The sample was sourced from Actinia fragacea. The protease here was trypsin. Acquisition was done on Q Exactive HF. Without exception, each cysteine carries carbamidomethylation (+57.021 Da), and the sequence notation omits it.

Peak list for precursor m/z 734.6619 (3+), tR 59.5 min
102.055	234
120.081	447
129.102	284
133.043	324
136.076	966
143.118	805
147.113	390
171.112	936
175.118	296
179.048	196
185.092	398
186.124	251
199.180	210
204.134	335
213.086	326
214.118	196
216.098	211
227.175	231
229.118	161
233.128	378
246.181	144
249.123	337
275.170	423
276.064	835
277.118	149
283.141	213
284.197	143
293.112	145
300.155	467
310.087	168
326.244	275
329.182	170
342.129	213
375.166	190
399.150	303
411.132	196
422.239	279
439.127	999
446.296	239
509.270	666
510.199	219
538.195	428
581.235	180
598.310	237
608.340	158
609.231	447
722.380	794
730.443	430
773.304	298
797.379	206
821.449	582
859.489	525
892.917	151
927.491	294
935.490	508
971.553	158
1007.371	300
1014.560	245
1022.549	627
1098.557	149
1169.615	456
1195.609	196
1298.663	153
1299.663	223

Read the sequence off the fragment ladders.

The 3+ precursor at m/z 734.6619 corresponds to a neutral mass of 2200.964 Da.

Starting from water plus a proton (19.018), the y series reads from the C-terminus:
y1 147.113: +128.095 = K
y2 204.134: +57.021 = G
y3 275.170: +71.036 = A
y4 422.239: +147.069 = F
y5 509.270: +87.031 = S
y6 608.340: +99.070 = V
y7 722.380: +114.040 = N
y8 821.449: +99.069 = V
y9 935.490: +114.041 = N
y10 1098.557: +163.067 = Y
y11 1195.609: +97.052 = P
From the final y ion to the whole peptide (MH+): 1006.36 = a gap (residues unknown)

b series from the N-terminal end, starting value H+ (1.007):
b2 276.064: +275.057 = possibly C(+57.02) + D
b3 439.127: +163.063 = Y
b4 538.195: +99.068 = V
b5 609.231: +71.036 = A
b(n) 1007.371: +398.140 = a gap (residues unknown)

The steps fix <275.057>YVA<398.140>PYNVNVSFAGK, where a mass stands for residues that they leave open.

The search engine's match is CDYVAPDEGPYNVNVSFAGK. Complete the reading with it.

275.057: C(cam)D, 275.058 by calculation
398.140: PDEG, 398.144 by calculation
Calculated mass 2200.974 Da; observed 2200.964 Da.

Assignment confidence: 99%
Identified fragments:
102.055  imm. E
120.081  imm. F
129.102  y1-H2O+
133.043  a1+
136.076  imm. Y
143.118  int. VA-CO
147.113  y1+
171.112  int. VA
185.092  int. PD-CO
186.124  y2-H2O+
204.134  y2+
213.086  int. PD
214.118  int. NV
275.170  y3+
276.064  b2+
342.129  int. PDE
375.166  int. PYN
399.150  int. PDEG
411.132  a3+
422.239  y4+
439.127  b3+
509.270  y5+
510.199  a4+
538.195  b4+
581.235  a5+
598.310  y11++
608.340  y6+
609.231  b5+
722.380  y7+
797.379  y15++
821.449  y8+
935.490  y9+
1007.371  b9+
1098.557  y10+
1195.609  y11+